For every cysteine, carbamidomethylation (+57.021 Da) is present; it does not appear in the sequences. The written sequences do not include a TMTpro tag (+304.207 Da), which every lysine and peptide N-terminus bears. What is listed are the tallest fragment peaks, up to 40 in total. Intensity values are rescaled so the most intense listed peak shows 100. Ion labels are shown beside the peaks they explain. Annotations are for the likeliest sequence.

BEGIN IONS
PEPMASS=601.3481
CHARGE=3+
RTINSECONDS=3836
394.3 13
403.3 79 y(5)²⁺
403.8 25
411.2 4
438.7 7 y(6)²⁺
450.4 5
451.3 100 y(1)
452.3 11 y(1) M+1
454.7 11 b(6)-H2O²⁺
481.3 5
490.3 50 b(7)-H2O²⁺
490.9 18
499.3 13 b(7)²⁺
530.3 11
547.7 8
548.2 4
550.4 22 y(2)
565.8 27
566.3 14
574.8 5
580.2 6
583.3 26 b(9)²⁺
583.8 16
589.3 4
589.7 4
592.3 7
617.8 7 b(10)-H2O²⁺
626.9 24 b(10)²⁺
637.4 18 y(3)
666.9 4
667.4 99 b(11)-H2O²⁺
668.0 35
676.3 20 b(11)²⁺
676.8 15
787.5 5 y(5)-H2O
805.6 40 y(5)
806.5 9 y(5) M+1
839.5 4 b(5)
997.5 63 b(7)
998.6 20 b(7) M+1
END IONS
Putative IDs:
#1 VSNSFSAPASVK	almost certain
Modifications: only the fixed ones; Formula: C68[13C]14H134N16[15N]4O24; Theoretical neutral mass: 1801.0231 Da; Explained intensity: 73%; Cleavages seen: 6 of 11; Organism: Streptomyces formicae; Neutral mass: 1801.022 Da; Order taken from the database: V1-F5, P8-A9

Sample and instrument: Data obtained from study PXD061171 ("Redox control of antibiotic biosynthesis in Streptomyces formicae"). Sampled organism(s): Streptomyces formicae. Experimental condition: material: whole-cell biomass; medium: SFM agar; time: 5 days growth. Digested with trypsin. Recorded with CID fragmentation (instrument: Orbitrap Eclipse). MS2 resolution: low (0.5 m/z tolerance).